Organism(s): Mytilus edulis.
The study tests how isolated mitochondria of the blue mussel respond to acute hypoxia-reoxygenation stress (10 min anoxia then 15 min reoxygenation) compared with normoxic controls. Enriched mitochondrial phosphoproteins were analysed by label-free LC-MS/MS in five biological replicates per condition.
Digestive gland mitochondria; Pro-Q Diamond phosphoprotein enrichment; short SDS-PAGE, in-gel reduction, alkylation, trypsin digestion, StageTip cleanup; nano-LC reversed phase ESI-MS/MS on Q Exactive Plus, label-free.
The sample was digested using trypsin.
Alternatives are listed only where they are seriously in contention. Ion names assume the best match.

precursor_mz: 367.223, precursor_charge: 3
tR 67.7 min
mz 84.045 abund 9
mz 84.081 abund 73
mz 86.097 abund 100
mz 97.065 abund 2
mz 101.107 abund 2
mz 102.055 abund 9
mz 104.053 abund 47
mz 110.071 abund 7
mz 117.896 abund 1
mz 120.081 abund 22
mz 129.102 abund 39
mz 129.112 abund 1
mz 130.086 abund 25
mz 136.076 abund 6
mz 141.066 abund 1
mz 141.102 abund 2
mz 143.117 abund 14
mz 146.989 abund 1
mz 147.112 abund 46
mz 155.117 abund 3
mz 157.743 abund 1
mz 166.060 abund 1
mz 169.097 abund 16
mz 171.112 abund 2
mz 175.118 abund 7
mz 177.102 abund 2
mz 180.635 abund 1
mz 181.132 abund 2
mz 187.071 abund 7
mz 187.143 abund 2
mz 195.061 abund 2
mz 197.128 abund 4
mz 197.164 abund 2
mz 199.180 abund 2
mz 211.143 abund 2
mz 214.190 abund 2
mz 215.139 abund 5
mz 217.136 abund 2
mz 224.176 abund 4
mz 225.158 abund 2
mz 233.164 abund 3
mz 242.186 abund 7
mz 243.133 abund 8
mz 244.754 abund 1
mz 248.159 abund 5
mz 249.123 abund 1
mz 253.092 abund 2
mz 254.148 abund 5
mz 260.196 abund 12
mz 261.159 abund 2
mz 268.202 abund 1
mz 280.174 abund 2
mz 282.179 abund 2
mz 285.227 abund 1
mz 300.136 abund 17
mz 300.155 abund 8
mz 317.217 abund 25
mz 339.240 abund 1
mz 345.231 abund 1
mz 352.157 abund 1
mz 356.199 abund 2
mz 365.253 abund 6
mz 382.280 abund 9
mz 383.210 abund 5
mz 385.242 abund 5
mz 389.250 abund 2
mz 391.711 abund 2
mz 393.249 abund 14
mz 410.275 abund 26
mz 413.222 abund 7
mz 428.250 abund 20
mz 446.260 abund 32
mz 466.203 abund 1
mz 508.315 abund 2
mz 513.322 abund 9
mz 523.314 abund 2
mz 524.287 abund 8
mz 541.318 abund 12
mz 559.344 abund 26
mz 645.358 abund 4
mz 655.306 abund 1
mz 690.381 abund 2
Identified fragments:
ion	m/z
y1 +K	147.112
y2 +I	260.196
y3 +G	317.217
y4 +E	446.260
y5 +L	559.344
y5^2+	280.174
y6 +M	690.381
b2 +KL	242.186
b3 +P	339.240
b4 +A	410.275
b5 +M	541.318
y1-H2O	129.102
y1-NH3	130.086
y4-H2O	428.250
b2-H2O	224.176
b2-NH3	225.158
b4-NH3	393.249
b4-NH3^2+	197.128
b5-NH3	524.287
a1	101.107
a2	214.190
a4	382.280
a5	513.322
int PA-CO	141.102
int GI-CO	143.117
int PA	169.097
int GI	171.112
int EG	187.071
int LP	211.143
int LE-CO	215.139
int LE	243.133
int LPA	282.179
int PAM	300.136
int LEG	300.155
int LPAM	413.222
imm. E-H2O	84.045
imm. K-NH3	84.081
imm. L/I	86.097
imm. E	102.055
imm. M	104.053
Peptide: KLPAMLEGIK
Probability correct: 99%
Close rivals: none close
PTMs: none
Calculated mass: 1098.6471 Da
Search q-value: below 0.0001
Precursor neutral mass: 1098.647 Da